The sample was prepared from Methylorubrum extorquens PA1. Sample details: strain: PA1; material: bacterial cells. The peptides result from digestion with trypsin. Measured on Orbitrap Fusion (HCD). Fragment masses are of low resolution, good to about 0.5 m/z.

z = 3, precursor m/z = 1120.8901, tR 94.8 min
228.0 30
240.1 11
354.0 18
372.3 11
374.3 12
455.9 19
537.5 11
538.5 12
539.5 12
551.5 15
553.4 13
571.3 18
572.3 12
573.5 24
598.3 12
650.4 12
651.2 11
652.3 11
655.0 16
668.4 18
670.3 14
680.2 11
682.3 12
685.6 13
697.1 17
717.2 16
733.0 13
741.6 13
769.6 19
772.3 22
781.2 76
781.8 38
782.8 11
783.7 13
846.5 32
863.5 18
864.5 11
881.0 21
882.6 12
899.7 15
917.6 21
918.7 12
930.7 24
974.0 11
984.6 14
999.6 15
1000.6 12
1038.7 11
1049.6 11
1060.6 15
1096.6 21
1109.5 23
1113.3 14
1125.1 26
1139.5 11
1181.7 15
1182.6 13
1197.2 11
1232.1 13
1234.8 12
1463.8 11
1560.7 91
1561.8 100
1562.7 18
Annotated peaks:
573.5: y5
846.5: y8 +AAM
917.6: y9 +A
1234.8: y12 +SVM
697.1: y14 2+ +GT
1463.8: y15 +A
1560.7: y16 +P
781.2: y16 2+
881.0: y18 2+ +TV
930.7: y19 2+ +V
974.0: y20 2+ +S
1038.7: y21 2+ +E
1232.1: y25 2+
228.0: b2 +LN
685.6: b6
899.7: b8 +TL
882.6: b8-NH3
1096.6: b10-NH3
668.4: b6-NH3 or y13 2+
918.7: y9 13C
1561.8: y16 13C
Matches:
1. LNEQTVTLTIDGESVTVPAGTSVMAAAMHMGTK (0.99)
Formula: C141H238N38O50S3
Monoisotopic mass: 3359.6411 Da
Mass error: +2.2 ppm
Matched intensity: 48%
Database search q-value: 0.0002